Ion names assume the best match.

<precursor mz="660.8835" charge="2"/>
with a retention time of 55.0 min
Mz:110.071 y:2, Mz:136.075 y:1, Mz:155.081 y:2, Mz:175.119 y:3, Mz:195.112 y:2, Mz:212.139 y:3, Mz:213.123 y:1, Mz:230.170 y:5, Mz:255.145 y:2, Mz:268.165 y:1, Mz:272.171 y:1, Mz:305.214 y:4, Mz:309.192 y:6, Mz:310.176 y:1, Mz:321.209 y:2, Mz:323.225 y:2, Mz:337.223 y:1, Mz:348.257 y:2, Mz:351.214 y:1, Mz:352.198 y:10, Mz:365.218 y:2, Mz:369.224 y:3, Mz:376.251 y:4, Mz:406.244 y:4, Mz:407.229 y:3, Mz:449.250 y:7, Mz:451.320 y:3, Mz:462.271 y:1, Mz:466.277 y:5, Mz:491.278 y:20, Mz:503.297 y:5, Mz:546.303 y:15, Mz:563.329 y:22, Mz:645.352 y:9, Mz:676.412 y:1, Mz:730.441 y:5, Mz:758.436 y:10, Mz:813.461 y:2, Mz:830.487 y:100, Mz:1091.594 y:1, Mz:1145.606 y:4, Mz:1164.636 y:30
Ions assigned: 175.119 is y1 +R, 272.171 is y2 +P, 369.224 is y3 +P, 466.277 is y4 +P, 563.329 is y5 +P, 676.412 is y6 +I, 830.487 is y8 +PG, 376.251 is b1 +(tmtpro)-A, 491.278 is b2 +D, 645.352 is b4 +PG, 758.436 is b5 +I, 255.145 is y2-NH3, 351.214 is y3-H2O, 352.198 is y3-NH3, 449.250 is y4-NH3, 546.303 is y5-NH3, 813.461 is y8-NH3, 348.257 is a1, 730.441 is a5, 155.081 is internal-PG, 195.112 is internal-PP, 268.165 is internal-PGI, 365.218 is internal-PGIP, 462.271 is internal-PGIPP, 305.214 is whole tag
Proposed peptide: (tmtpro)-ADPGIPPPPR
Confidence: almost certain
Modifications: a TMTpro tag on the N-terminus
Calculated mass: 1319.7522 Da
Mass error: +0.2 ppm
Matched intensity: 76%
From protein: Epidermal growth factor receptor kinase substrate 8 (Eps8, Q08509)
Measured neutral mass: 1319.752 Da
Order not shown by the fragments: P3-G4

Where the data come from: The sample was sourced from Mus musculus. Sample conditions: material: chondrocytes; extract: total protein (unenriched); fraction: 07. Digestion protease: trypsin. The instrument was Orbitrap Fusion Lumos.